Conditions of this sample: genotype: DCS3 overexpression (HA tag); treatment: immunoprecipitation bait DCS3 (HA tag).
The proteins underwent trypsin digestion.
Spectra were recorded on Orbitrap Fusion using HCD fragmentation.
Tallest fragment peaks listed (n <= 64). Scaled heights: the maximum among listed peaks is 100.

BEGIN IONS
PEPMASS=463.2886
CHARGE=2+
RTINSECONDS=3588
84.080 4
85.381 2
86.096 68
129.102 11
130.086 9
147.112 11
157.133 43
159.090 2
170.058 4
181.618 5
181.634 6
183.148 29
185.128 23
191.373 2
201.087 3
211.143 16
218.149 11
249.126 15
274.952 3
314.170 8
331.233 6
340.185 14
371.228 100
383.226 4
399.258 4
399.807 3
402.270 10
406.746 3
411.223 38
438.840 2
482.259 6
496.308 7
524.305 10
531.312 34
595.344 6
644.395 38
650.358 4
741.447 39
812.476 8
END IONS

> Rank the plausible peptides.
IAPLEAIAK, 99%

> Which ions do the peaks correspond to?
immonium K-NH3: 84.08
immonium L/I: 86.10
y1-H2O: 129.10
y1-NH3: 130.09
y1: 147.11
a2: 157.13
PL-CO internal: 183.15
b2: 185.13
EA internal: 201.09
PL internal: 211.14
y2: 218.15
LEA internal: 314.17
y3: 331.23
PLE internal: 340.19
y7 2+: 371.23
y4: 402.27
y8 2+: 406.75
APLE internal: 411.22
a5: 496.31
b5: 524.31
y5: 531.31
b6: 595.34
y6: 644.40
y7: 741.45

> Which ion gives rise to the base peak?
mz=371.228; ion=y7 2+; description=the last 7 residues (PLEAIAK), charge 2+

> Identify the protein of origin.
DExH-box ATP-dependent RNA helicase DExH12 (BRR2A, Q9SYP1), residues 1404 to 1412; number of other genes with the same peptide: 8.

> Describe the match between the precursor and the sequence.
Theoretical m/z = 463.2895, thus error = -1.9 ppm.

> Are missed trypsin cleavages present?
No missed cleavages.